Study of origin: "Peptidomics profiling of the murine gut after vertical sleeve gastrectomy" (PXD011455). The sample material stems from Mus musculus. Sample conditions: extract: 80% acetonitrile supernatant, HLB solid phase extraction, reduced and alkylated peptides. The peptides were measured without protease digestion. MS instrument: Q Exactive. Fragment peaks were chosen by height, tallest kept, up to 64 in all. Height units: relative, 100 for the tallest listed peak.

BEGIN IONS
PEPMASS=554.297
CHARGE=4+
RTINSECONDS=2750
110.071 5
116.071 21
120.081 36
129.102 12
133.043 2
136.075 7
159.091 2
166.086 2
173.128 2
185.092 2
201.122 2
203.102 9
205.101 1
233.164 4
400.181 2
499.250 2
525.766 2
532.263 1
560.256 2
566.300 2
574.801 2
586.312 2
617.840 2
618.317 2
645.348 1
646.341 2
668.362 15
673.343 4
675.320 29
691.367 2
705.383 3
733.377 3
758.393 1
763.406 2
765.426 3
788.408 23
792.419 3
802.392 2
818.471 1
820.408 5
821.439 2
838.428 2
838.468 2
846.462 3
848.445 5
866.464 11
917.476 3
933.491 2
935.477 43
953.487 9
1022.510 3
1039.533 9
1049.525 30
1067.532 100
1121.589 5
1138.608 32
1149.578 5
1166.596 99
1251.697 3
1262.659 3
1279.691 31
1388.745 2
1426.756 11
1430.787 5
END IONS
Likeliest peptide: FIRHNPTSNVLFLGRVC[Carbamidomethyl]SP (prob. 99%)
Elemental formula: C99H156N30O26S
Theoretical neutral mass: 2213.1528 Da
Matched intensity: 84%
Bonds covered: 11 of 18
Measured neutral mass: 2213.159 Da
Residues the ladder does not order: F1-N5, G14-C17
What each peak is:
ion	m/z
H immonium	110.07
y1	116.07
F immonium	120.08
C(cam) immonium	133.04
y2-18	185.09
y2	203.10
a2	233.16
NPTS internal	400.18
PTSNV internal	499.25
b9-17^2	525.77
b10-18^2	574.80
b5	668.36
y6	675.32
b6	765.43
y7	788.41
a7	838.47
b7-18	848.45
b7	866.46
y8-18	917.48
y8	935.48
b8	953.49
b9-18	1049.53
b9	1067.53
a10	1138.61
b10-17	1149.58
b10	1166.60
a11	1251.70
b11-17	1262.66
b11	1279.69
b12	1426.76